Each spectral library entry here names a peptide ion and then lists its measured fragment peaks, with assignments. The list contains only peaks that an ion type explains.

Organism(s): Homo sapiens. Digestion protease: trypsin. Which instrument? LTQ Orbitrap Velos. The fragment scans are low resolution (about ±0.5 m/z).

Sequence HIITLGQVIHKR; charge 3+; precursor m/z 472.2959
175.1 0.05 (y1), 220.6 0.02 (y3^2), 223.1 0.16 (a2), 251.1 0.18 (b2), 419.3 0.06 (y7^2), 440.2 0.12 (y3), 526.5 0.09 (y9^2), 553.3 0.15 (y4), 554.4 0.04 (y4 13C), 578.4 0.07 (b5),
583.0 1.00 (y10^2), 620.8 0.06 (b11^2), 639.5 0.30 (y11^2), 652.4 0.08 (y5), 763.3 0.07 (b7)
Assignment confidence: confident, 99%

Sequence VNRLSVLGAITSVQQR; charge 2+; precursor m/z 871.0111
370.2 0.18 (b3), 431.2 0.16 (y3), 669.1 0.16 (b6), 701.2 0.14 (y6-NH3), 718.3 0.48 (y6), 764.3 0.43 (b7-H2O or y14^2), 782.4 0.33 (b7), 783.4 0.15 (b7 13C), 813.4 0.14 (y7-H2O), 821.6 0.19 (y15^2 or b8-H2O),
831.4 0.42 (y7), 839.5 0.19 (b8), 862.0 1.00 (precursor-H2O^2), 910.5 0.35 (b9), 959.4 1.00 (y9), 960.6 0.36 (y9 13C), 1023.4 0.51 (b10), 1024.5 0.26 (b10 13C), 1072.6 0.70 (y10), 1073.6 0.30 (y10 13C),
1258.5 0.35 (y12), 1259.5 0.32 (y12 13C), 1310.7 0.22 (b13), 1311.6 0.15 (b13 13C), 1371.5 0.57 (y13), 1372.7 0.24 (y13 13C)
Assignment confidence: confident, 99%

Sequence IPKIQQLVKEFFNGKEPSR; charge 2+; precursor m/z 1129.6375
359.4 0.16 (y3), 580.5 0.13 (b5), 787.3 0.20 (y7), 821.4 0.32 (b7), 831.1 0.22 (y14-H2O^2), 934.5 0.22 (y8), 960.7 0.35 (y16^2), 1081.4 0.63 (y9), 1082.5 0.34 (y9 13C), 1192.6 0.27 (y10-H2O),
1193.5 0.22 (y10-H2O 13C), 1210.7 0.97 (y10), 1211.6 0.16 (y10 13C), 1338.6 1.00 (y11), 1339.6 0.36 (y11 13C), 1420.6 0.27 (y12-NH3), 1437.7 0.46 (y12), 1550.8 0.20 (y13), 1771.2 0.12 (b15), 1772.1 0.13 (b15 13C),
1900.2 0.71 (b16), 1901.0 0.31 (b16 13C)
Assignment confidence: confident, 99%